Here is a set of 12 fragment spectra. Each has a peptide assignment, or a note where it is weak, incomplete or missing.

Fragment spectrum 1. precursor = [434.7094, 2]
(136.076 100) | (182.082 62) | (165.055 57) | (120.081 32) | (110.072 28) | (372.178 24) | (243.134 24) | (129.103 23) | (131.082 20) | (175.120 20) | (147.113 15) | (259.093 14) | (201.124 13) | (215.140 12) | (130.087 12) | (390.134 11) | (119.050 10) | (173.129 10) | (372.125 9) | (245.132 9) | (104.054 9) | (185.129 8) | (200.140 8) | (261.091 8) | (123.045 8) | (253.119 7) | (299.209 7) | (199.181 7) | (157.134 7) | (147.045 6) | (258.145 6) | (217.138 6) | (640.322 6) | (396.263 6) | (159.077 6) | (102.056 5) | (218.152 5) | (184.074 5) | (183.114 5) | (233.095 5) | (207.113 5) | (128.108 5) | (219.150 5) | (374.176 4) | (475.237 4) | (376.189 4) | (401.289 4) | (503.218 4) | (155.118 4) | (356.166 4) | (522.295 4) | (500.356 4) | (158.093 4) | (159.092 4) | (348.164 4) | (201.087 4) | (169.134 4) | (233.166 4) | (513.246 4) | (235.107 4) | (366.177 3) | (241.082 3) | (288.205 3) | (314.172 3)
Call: no confident match

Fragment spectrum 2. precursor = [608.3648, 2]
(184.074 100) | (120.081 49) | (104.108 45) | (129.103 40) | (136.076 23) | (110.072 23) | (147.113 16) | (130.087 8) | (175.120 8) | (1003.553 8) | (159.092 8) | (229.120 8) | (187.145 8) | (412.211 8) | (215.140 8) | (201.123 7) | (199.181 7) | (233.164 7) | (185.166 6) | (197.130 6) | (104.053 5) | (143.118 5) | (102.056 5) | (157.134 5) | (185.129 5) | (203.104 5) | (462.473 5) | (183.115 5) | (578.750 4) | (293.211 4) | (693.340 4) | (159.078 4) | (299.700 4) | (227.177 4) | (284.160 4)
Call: none found

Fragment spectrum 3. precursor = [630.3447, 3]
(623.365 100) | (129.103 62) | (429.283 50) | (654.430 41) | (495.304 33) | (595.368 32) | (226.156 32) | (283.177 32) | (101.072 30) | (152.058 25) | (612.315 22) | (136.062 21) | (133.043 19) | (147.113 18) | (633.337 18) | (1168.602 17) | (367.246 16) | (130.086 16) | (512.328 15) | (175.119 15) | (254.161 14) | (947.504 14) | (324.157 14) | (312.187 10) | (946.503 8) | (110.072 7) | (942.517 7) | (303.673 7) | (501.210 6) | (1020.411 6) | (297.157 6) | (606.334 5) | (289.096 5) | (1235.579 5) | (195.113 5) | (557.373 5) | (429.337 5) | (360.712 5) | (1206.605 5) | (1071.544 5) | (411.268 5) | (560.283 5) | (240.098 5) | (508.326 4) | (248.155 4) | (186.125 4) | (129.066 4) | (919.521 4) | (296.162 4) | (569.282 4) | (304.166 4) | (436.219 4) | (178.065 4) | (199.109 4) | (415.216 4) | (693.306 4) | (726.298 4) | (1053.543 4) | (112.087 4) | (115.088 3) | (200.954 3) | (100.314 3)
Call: not identified

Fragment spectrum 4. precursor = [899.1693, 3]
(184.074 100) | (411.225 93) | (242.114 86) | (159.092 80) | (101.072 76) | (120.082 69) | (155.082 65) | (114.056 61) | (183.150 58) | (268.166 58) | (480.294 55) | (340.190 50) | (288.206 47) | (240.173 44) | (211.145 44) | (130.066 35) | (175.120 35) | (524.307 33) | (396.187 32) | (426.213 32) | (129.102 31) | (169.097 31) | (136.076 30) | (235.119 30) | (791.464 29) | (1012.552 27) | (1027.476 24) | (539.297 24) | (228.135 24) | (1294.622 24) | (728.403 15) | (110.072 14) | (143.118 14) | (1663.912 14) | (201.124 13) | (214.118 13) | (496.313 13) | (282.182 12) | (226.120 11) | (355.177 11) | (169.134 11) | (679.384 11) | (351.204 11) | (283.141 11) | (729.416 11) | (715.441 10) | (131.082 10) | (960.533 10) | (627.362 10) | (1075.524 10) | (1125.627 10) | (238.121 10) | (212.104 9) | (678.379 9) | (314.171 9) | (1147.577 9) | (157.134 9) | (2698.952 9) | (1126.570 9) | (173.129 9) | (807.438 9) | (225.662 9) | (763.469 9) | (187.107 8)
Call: (ac)-AQPGLPIEALPAWALLNGITFPHVK (90%)
Peak labels:
(184.074 100) ? | (411.225 93) int. PIEA | (242.114 86) b2 | (159.092 80) Imm-W | (101.072 76) Imm-Q | (120.082 69) Imm-F | (155.082 65) ? | (114.056 61) b1 | (183.150 58) ? | (268.166 58) int. PGL | (480.294 55) y4 | (340.190 50) ? | (288.206 47) ? | (240.173 44) ? | (211.145 44) ? | (130.066 35) ? | (175.120 35) ? | (524.307 33) int. PIEAL | (396.187 32) b4 | (426.213 32) int. PAWA | (129.102 31) y1-H2O | (169.097 31) ? | (136.076 30) ? | (235.119 30) ? | (791.464 29) ? | (1012.552 27) y9 | (1027.476 24) ? | (539.297 24) int. PAWAL | (228.135 24) ? | (1294.622 24) ? | (728.403 15) y6 | (110.072 14) Imm-H | (143.118 14) ? | (1663.912 14) y15 | (201.124 13) ? | (214.118 13) a2 | (496.313 13) ? | (282.182 12) int. ALP | (226.120 11) ? | (355.177 11) int. PAW | (169.134 11) ? | (679.384 11) ? | (351.204 11) ? | (283.141 11) int. QPG | (729.416 11) ? | (715.441 10) ? | (131.082 10) ? | (960.533 10) ? | (627.362 10) y5 | (1075.524 10) ? | (1125.627 10) y10 | (238.121 10) ? | (212.104 9) ? | (678.379 9) ? | (314.171 9) int. IEA | (1147.577 9) ? | (157.134 9) ? | (2698.952 9) ? | (1126.570 9) ? | (173.129 9) ? | (807.438 9) ? | (225.662 9) ? | (763.469 9) ? | (187.107 8) ?

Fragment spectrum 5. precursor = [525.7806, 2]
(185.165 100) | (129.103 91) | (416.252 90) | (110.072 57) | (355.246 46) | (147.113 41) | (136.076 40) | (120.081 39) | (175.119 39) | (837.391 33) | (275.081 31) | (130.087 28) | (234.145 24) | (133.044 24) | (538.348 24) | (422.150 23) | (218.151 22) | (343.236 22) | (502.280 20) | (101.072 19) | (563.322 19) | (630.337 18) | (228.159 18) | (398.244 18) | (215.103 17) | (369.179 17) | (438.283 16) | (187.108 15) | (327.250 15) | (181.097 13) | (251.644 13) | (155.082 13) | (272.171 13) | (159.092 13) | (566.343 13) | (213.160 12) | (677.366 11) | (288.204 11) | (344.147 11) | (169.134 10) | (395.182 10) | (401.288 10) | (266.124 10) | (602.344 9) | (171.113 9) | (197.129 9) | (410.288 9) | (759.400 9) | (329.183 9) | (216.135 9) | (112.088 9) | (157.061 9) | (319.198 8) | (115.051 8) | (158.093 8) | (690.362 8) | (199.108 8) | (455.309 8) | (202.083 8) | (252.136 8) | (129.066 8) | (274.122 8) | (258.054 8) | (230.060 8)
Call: VIC(cam)NFPTAK as its M+1 isotope (90%)
Peak labels:
(185.165 100) a2 | (129.103 91) y1-H2O | (416.252 90) y4 | (110.072 57) ? | (355.246 46) ? | (147.113 41) y1 | (136.076 40) ? | (120.081 39) Imm-F | (175.119 39) ? | (837.391 33) y7 | (275.081 31) ? | (130.087 28) y1-NH3 | (234.145 24) ? | (133.044 24) Imm-C(cam) | (538.348 24) ? | (422.150 23) int. C(cam)NF | (218.151 22) y2 | (343.236 22) ? | (502.280 20) ? | (101.072 19) ? | (563.322 19) y5 | (630.337 18) ? | (228.159 18) ? | (398.244 18) y4-H2O | (215.103 17) ? | (369.179 17) ? | (438.283 16) ? | (187.108 15) ? | (327.250 15) ? | (181.097 13) ? | (251.644 13) ? | (155.082 13) ? | (272.171 13) ? | (159.092 13) ? | (566.343 13) ? | (213.160 12) b2 | (677.366 11) y6 | (288.204 11) ? | (344.147 11) ? | (169.134 10) ? | (395.182 10) ? | (401.288 10) ? | (266.124 10) ? | (602.344 9) ? | (171.113 9) ? | (197.129 9) ? | (410.288 9) ? | (759.400 9) ? | (329.183 9) ? | (216.135 9) ? | (112.088 9) ? | (157.061 9) ? | (319.198 8) y3 | (115.051 8) ? | (158.093 8) ? | (690.362 8) ? | (199.108 8) ? | (455.309 8) ? | (202.083 8) ? | (252.136 8) ? | (129.066 8) ? | (274.122 8) ? | (258.054 8) ? | (230.060 8) ?

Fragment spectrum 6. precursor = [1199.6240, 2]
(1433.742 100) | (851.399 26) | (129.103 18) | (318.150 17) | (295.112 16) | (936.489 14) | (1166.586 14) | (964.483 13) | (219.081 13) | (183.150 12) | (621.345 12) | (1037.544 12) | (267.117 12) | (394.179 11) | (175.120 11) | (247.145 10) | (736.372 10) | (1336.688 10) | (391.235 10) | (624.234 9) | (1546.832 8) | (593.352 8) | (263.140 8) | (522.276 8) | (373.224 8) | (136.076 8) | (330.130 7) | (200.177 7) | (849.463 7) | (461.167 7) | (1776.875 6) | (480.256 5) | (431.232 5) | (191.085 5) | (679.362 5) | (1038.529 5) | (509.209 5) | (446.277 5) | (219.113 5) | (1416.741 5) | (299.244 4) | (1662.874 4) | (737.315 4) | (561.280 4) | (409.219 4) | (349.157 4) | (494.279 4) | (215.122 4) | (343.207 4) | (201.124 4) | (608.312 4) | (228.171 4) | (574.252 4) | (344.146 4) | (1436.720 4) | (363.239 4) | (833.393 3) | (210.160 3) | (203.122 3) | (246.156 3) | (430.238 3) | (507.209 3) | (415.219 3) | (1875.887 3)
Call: no confident match

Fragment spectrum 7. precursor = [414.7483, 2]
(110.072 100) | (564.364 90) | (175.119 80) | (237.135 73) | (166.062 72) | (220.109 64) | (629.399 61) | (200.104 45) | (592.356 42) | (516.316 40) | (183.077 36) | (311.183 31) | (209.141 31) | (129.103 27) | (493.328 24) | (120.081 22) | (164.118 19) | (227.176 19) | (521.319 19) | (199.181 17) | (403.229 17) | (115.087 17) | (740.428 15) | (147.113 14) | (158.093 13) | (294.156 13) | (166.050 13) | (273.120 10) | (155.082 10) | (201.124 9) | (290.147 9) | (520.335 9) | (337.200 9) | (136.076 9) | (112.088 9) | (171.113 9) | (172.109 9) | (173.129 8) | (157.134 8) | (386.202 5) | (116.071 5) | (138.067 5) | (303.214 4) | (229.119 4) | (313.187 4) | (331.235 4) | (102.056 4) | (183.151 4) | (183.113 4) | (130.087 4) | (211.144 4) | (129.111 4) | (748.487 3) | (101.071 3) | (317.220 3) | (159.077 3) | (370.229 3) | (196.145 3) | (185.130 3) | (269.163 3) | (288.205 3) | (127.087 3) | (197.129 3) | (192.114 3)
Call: AQLLIDR (90%)
Peak labels:
(110.072 100) ? | (564.364 90) ? | (175.119 80) y1 | (237.135 73) ? | (166.062 72) ? | (220.109 64) ? | (629.399 61) y5 | (200.104 45) b2 | (592.356 42) ? | (516.316 40) y4 | (183.077 36) b2-NH3 | (311.183 31) ? | (209.141 31) ? | (129.103 27) ? | (493.328 24) ? | (120.081 22) ? | (164.118 19) ? | (227.176 19) ? | (521.319 19) ? | (199.181 17) ? | (403.229 17) y3 | (115.087 17) ? | (740.428 15) y6-NH3 | (147.113 14) ? | (158.093 13) y1-NH3 | (294.156 13) ? | (166.050 13) ? | (273.120 10) y2-NH3 | (155.082 10) ? | (201.124 9) ? | (290.147 9) y2 | (520.335 9) ? | (337.200 9) ? | (136.076 9) ? | (112.088 9) Imm-R-NH3 | (171.113 9) ? | (172.109 9) a2 | (173.129 8) ? | (157.134 8) ? | (386.202 5) y3-NH3 | (116.071 5) ? | (138.067 5) ? | (303.214 4) ? | (229.119 4) ? | (313.187 4) b3 | (331.235 4) ? | (102.056 4) ? | (183.151 4) ? | (183.113 4) ? | (130.087 4) ? | (211.144 4) ? | (129.111 4) ? | (748.487 3) ? | (101.071 3) Imm-Q | (317.220 3) ? | (159.077 3) ? | (370.229 3) y6-H2O++ | (196.145 3) ? | (185.130 3) ? | (269.163 3) ? | (288.205 3) ? | (127.087 3) ? | (197.129 3) ? | (192.114 3) ?

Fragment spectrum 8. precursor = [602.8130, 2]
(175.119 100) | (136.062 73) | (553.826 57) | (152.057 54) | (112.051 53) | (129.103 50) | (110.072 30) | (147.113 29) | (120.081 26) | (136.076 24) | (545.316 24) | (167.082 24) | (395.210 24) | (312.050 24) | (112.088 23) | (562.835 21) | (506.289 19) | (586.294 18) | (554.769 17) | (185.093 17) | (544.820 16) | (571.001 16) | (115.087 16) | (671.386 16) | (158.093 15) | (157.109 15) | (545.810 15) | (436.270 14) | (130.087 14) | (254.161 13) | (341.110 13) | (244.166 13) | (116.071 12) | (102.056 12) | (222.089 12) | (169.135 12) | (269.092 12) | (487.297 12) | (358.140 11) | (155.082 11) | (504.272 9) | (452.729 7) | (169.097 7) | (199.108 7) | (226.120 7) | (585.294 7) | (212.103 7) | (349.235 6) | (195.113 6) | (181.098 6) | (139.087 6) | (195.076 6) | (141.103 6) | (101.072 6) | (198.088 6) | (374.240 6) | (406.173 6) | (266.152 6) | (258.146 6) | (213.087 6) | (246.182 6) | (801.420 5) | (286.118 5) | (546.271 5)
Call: none found

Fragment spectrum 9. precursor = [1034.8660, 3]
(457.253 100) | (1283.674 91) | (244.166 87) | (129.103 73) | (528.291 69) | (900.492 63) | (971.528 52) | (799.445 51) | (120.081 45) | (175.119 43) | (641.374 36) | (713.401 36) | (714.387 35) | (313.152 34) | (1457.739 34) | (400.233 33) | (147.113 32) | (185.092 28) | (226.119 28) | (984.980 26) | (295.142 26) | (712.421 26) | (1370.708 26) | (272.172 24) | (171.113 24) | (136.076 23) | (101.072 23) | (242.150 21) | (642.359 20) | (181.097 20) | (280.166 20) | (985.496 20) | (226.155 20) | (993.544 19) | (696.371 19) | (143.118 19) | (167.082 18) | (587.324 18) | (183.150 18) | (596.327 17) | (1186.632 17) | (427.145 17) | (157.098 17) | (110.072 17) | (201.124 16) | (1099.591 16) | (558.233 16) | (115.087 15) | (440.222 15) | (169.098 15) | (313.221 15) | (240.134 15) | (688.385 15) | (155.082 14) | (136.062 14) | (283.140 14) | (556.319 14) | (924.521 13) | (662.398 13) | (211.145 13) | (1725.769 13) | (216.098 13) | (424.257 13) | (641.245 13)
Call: unassigned

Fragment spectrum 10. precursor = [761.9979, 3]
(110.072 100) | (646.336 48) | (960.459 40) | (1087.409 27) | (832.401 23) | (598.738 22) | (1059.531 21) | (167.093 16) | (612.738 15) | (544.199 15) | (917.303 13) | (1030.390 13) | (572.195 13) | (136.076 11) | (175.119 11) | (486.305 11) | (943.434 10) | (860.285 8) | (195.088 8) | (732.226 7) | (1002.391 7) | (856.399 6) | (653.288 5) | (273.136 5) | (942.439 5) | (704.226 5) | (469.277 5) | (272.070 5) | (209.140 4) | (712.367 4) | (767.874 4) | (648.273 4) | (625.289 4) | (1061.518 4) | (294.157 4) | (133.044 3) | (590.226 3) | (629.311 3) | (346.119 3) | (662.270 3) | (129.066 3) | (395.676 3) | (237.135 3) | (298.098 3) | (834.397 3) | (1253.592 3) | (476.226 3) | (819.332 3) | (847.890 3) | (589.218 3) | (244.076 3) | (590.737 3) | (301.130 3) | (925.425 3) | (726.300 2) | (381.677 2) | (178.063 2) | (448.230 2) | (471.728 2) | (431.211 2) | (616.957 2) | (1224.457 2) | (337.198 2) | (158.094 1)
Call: not identified

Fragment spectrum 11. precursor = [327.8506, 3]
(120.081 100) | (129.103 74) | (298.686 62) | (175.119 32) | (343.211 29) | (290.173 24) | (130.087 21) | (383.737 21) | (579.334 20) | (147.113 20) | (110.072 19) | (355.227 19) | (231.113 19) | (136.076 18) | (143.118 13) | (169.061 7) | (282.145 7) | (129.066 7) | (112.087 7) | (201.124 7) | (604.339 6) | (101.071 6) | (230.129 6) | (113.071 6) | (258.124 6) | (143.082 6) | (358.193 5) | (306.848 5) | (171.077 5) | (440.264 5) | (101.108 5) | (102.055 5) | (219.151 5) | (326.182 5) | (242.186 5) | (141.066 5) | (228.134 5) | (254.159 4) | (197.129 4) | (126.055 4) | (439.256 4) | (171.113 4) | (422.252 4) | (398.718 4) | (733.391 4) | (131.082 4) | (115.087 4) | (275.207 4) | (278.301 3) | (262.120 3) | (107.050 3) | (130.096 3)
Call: no reliable match

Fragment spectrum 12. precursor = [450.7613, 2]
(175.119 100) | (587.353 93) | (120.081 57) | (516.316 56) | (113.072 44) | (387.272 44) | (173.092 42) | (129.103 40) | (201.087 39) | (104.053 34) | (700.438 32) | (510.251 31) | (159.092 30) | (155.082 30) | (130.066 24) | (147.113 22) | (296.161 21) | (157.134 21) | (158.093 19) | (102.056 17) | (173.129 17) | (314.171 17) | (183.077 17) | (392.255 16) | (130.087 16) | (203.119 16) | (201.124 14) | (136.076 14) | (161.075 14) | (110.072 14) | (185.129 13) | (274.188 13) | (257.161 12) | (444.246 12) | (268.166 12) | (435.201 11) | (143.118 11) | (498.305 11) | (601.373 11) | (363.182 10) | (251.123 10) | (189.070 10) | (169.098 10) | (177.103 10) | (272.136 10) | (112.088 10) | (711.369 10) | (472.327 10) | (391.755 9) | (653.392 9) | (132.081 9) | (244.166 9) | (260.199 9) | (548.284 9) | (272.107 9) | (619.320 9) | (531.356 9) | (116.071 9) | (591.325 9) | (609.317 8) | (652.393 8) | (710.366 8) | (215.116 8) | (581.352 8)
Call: EALAELVR (95%)
Peak labels:
(175.119 100) y1 | (587.353 93) y5 | (120.081 57) ? | (516.316 56) y4 | (113.072 44) ? | (387.272 44) y3 | (173.092 42) a2 | (129.103 40) ? | (201.087 39) b2 | (104.053 34) ? | (700.438 32) y6 | (510.251 31) ? | (159.092 30) ? | (155.082 30) ? | (130.066 24) ? | (147.113 22) ? | (296.161 21) b3-H2O | (157.134 21) int. AL-CO | (158.093 19) y1-NH3 | (102.056 17) a1 | (173.129 17) ? | (314.171 17) b3 | (183.077 17) b2-H2O | (392.255 16) ? | (130.087 16) ? | (203.119 16) ? | (201.124 14) ? | (136.076 14) ? | (161.075 14) ? | (110.072 14) ? | (185.129 13) int. AL | (274.188 13) y2 | (257.161 12) y2-NH3 | (444.246 12) ? | (268.166 12) ? | (435.201 11) ? | (143.118 11) ? | (498.305 11) y4-H2O | (601.373 11) ? | (363.182 10) ? | (251.123 10) ? | (189.070 10) ? | (169.098 10) ? | (177.103 10) ? | (272.136 10) ? | (112.088 10) Imm-R-NH3 | (711.369 10) ? | (472.327 10) ? | (391.755 9) ? | (653.392 9) ? | (132.081 9) ? | (244.166 9) ? | (260.199 9) ? | (548.284 9) ? | (272.107 9) ? | (619.320 9) ? | (531.356 9) ? | (116.071 9) ? | (591.325 9) ? | (609.317 8) ? | (652.393 8) ? | (710.366 8) ? | (215.116 8) ? | (581.352 8) ?

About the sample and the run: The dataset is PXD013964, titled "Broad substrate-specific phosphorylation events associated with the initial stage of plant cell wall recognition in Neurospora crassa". Origin (species): Neurospora crassa. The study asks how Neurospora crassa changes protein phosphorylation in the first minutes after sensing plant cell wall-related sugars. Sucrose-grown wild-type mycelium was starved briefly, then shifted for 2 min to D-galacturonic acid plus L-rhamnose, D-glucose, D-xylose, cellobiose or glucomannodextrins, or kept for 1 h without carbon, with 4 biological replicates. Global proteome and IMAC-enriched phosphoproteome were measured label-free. Protease used: trypsin. These spectra were measured on Q Exactive.